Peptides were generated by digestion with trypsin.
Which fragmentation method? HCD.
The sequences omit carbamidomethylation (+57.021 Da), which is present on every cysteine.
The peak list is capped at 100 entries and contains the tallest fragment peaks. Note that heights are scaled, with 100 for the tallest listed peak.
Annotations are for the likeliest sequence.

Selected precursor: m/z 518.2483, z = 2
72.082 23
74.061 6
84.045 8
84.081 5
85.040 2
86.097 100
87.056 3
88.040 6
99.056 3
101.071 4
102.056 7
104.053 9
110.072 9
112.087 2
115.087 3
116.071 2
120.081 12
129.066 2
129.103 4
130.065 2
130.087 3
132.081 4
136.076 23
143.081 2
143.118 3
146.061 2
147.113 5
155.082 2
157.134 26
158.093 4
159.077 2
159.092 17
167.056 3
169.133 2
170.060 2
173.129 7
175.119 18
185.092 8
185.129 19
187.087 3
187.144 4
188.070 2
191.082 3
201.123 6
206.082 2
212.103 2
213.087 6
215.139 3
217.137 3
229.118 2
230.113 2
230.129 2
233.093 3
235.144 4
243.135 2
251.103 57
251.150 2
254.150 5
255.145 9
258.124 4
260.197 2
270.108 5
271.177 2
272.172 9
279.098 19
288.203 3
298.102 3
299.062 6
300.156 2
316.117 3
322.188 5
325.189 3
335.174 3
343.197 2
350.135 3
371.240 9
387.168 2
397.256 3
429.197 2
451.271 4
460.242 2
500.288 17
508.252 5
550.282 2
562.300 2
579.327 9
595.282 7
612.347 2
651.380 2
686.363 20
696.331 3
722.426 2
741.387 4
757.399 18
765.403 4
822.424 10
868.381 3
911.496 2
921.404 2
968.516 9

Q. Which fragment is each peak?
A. 175.119 [y1]; 272.172 [y2]; 371.240 [y3]; 500.288 [y4]; 686.363 [y5]; 757.399 [y6]; 279.098 [b2]; 350.135 [b3]; 158.093 [y1-17]; 255.145 [y2-17]; 335.174 [y5-17^2+]; 88.040 [a1]; 251.103 [a2]; 387.168 [internal-AWE]; 72.082 [immonium V]; 84.045 [immonium E-18]; 102.056 [immonium E]; 112.087 [immonium R-17]; 136.076 [immonium Y]; 159.092 [immonium W]

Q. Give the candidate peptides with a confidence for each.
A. DYAWEVPR
Estimated confidence: 0.99
Other candidates: none in contention
Likely co-fragmented peptide: DPGWQYLR (2+, m/z 517.76): 213.087 [b2]; 270.108 [b3]; 288.203 [y2]; 579.327 [y4]; 765.403 [y5]; 822.424 [y6]